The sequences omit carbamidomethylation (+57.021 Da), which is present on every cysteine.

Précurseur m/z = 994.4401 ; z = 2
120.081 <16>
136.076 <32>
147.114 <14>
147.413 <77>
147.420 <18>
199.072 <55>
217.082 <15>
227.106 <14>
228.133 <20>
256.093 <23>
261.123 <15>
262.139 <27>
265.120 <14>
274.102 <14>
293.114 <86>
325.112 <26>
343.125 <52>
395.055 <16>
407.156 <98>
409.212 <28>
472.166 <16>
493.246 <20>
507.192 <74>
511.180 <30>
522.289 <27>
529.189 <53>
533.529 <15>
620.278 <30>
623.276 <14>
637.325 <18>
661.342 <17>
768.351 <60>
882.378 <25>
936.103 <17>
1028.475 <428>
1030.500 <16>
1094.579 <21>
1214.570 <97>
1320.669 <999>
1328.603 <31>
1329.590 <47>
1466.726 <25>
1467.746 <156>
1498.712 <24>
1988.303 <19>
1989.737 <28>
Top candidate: ESGSEGINWPYMDLFDK
Assignment confidence: 99%
Precursor error: -0.7 ppm
Matched intensity: 38%
Bonds covered: 12 of 16
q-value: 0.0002
Taxon: Trichoplusia ni
Residues whose order the peaks leave open: E1-S2, S4-E5, G6-I7, P10-Y11
Peak assignments: 120.081 imm(F), 136.076 imm(Y), 147.114 y1+, 199.072 b2-H2O+, 217.082 b2+, 256.093 b3-H2O+, 262.139 y2+, 274.102 b3+, 343.125 b4-H2O+, 409.212 y3+, 472.166 b5-H2O+, 507.192 PYMD internal, 522.289 y4+, 529.189 b6-H2O+, 620.278 PYMDL internal, 637.325 y5+, 768.351 y6+, 1028.475 y8+, 1214.570 y9+, 1328.603 y10+, 1498.712 y12+

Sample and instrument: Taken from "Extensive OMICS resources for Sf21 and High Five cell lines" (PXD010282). The study's record names Spodoptera frugiperda and Trichoplusia ni. The sample: strain: High Five; material: cells; extract: tryptic peptides, high pH reversed-phase prefractionated; method: MaxQuant Andromeda peak list, HCD FTMS. Peptides were generated by digestion with trypsin. These are deconvoluted peaks, so an ion of higher charge, the precursor included, can appear at its 1+ m/z.